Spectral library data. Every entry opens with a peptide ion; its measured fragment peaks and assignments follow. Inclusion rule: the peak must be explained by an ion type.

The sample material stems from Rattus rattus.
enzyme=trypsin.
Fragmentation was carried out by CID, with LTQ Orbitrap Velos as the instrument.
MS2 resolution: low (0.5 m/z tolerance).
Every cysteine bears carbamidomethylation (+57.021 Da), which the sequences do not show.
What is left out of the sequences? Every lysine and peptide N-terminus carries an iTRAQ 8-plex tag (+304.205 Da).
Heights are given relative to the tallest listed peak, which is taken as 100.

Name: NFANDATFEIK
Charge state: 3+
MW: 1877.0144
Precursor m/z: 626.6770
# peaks
• [282.82,3] "y2^2"
• [419.38,7] "b1"
• [451.39,100] "y1"
• [452.38,8] "y1 isotope"
• [469.37,6] "b6^2"
• [471.26,3] "y5^2"
• [510.83,17] "b7-H2O^2"
• [519.80,15] "b7^2"
• [564.45,61] "y2"
• [565.44,8] "y2 isotope"
• [584.48,40] "b8-H2O^2"
• [593.33,3] "b8^2"
• [637.50,5] "b3"
• [649.06,23] "b9-H2O^2"
• [657.95,54] "b9^2"
• [675.50,6] "y3-H2O"
• [693.52,35] "y3"
• [694.49,4] "y3 isotope"
• [714.36,13] "b10^2"
• [751.48,3] "b4"
• [840.62,15] "y4"
• [841.69,2] "y4 isotope"
• [866.40,5] "b5"
• [867.38,3] "b5 isotope"
• [937.56,16] "b6"
• [938.54,3] "b6 isotope"
• [941.70,6] "y5"
• [1020.58,16] "b7-H2O"
• [1038.59,22] "b7"
• [1039.63,6] "b7 isotope"
• [1185.57,3] "b8"
• [1314.60,8] "b9"
• [1315.59,3] "b9 isotope"
Assignment confidence: 99%

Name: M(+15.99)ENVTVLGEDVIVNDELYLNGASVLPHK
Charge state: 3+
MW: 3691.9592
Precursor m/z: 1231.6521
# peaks
• [451.34,25] "y1"
• [556.97,12] "y8^2"
• [588.44,24] "y2"
• [685.51,100] "y3"
• [686.52,19] "y3 isotope"
• [794.49,16] "b4"
• [798.70,33] "y4"
• [877.58,9] "b5-H2O"
• [895.61,14] "b5"
• [897.68,10] "y5"
• [930.57,8] "y14^2"
• [976.58,10] "b6-H2O"
• [984.83,25] "y6"
• [994.61,57] "b6"
• [995.65,20] "b6 isotope"
• [1055.82,13] "y7"
• [1107.63,33] "b7"
• [1108.70,18] "b7 isotope"
• [1112.72,35] "y8"
• [1113.72,13] "y8 isotope"
• [1293.74,11] "b9 or y21^2"
• [1408.65,12] "b10"
• [1507.85,35] "b11"
• [1508.82,23] "b11 isotope"
• [1556.95,12] "y26^2"
• [1620.87,39] "b12"
• [1719.94,27] "b13"
• [1720.98,22] "b13 isotope"
• [1833.88,8] "b14"
Assignment confidence: 99%

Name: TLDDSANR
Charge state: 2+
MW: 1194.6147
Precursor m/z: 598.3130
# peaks
• [175.23,3] "y1"
• [272.23,4] "y2-NH3"
• [406.35,8] "b1"
• [429.29,2] "y4-H2O"
• [430.30,7] "y4-NH3"
• [447.31,100] "y4"
• [448.31,18] "y4 isotope"
• [501.36,4] "b2-H2O"
• [519.42,6] "b2"
• [544.30,3] "y5-H2O"
• [545.27,6] "y5-NH3"
• [562.28,63] "y5"
• [563.30,13] "y5 isotope"
• [616.45,9] "b3-H2O"
• [634.41,42] "b3"
• [635.42,12] "b3 isotope"
• [677.36,15] "y6"
• [678.44,5] "y6 isotope"
• [731.44,11] "b4-H2O"
• [749.49,55] "b4"
• [750.49,15] "b4 isotope"
• [790.46,25] "y7"
• [791.44,7] "y7 isotope"
• [836.55,3] "b5"
• [907.65,3] "b6"
• [1003.57,2] "b7-H2O"
• [1021.58,6] "b7"
• [1022.60,3] "b7 isotope"
Assignment confidence: 99%

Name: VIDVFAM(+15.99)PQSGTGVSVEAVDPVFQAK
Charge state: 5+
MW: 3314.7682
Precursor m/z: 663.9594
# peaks
• [399.46,17] "y4^2"
• [451.37,100] "y1"
• [452.43,18] "y1 isotope"
• [497.52,30] "y6^2"
• [522.37,58] "y2"
• [523.33,12] "y2 isotope"
• [548.97,36] "b7^2"
• [555.06,32] "y7^2"
• [604.54,40] "y8^2 or a3"
• [731.43,47] "b4"
• [797.57,31] "y4"
• [798.53,11] "y4 isotope"
• [812.64,10] "b13^2"
• [878.59,16] "b5 or y5-H2O"
• [949.65,18] "b6"
• [993.72,11] "y6"
• [1096.54,30] "b7"
Assignment confidence: 99%

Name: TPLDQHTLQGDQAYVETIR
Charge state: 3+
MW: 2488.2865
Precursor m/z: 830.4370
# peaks
• [389.31,13] "y3"
• [406.34,39] "b1"
• [499.01,13] "b6^2"
• [518.35,23] "y4"
• [549.46,23] "b7^2"
• [605.87,16] "b8^2"
• [616.43,8] "b3"
• [617.41,21] "y5"
• [661.07,26] "b9-H2O^2"
• [670.11,23] "b9^2"
• [713.46,25] "b4-H2O"
• [714.42,10] "b4-H2O isotope"
• [731.52,100] "b4"
• [732.51,22] "b4 isotope"
• [756.18,19] "b11^2"
• [780.54,37] "y6"
• [781.53,11] "y6 isotope"
• [851.54,28] "y7"
• [852.55,16] "y7 isotope"
• [855.69,17] "b13^2"
• [859.50,34] "b5"
• [860.56,12] "b5 isotope"
• [880.25,9] "y15^2"
• [937.29,13] "b14^2 or y16^2"
• [962.55,14] "y8-NH3"
• [979.61,49] "y8"
• [980.59,20] "y8 isotope"
• [996.63,12] "b6"
• [1042.80,50] "y18^2"
• [1151.61,92] "y10"
• [1152.64,46] "y10 isotope"
• [1262.63,16] "y11-NH3"
• [1263.62,9] "y11-NH3 isotope"
• [1279.60,50] "y11"
• [1280.65,26] "y11 isotope"
• [1392.73,21] "y12"
• [1393.68,20] "y12 isotope"
• [1493.83,17] "y13"
• [1494.77,15] "y13 isotope"
Assignment confidence: 99%